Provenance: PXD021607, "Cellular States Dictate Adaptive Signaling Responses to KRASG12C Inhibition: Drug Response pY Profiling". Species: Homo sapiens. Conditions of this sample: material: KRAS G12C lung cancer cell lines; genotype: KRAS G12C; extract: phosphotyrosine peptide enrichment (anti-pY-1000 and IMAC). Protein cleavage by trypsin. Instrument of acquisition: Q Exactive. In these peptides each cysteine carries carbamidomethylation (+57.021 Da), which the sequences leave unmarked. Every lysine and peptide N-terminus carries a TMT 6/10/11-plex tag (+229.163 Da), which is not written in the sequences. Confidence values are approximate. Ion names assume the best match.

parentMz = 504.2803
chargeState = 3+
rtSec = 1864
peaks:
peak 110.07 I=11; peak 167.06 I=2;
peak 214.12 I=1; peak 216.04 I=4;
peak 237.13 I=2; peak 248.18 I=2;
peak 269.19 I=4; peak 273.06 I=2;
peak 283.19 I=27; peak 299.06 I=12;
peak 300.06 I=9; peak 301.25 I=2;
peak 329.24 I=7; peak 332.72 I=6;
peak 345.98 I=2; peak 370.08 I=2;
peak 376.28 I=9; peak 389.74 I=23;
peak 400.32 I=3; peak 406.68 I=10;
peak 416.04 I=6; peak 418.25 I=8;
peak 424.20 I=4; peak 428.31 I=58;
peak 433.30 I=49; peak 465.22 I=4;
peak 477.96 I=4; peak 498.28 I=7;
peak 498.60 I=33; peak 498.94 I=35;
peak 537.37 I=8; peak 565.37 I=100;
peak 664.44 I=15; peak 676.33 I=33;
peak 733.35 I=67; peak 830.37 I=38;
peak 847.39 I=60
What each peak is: 565.37 b3, 733.35 y4, 847.39 y5, 428.31 b2, 433.30 y2, 830.37 y5-NH3, 498.94 parent-NH3+++ iso1, 498.60 parent-NH3+++, 676.33 y3, 283.19 b3++, 389.74 b5++, 664.44 b4, 110.07 imm H, 376.28 y1, 537.37 a3, 418.25 b6++, 329.24 b1, 498.28 parent-H2O+++, 332.72 b4++, 216.04 imm Y(ph), 465.22 y6-NH3++, 424.20 y5++, 400.32 a2, 237.13 VH internal, 214.12 VN internal
What it could be:
  VVHVNGY(ph)GK - 0.99
PTMs: phosphorylation on Y7
Explained intensity: 91%
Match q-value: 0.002
Protein's organism: Homo sapiens
Neutral mass: 1509.819 Da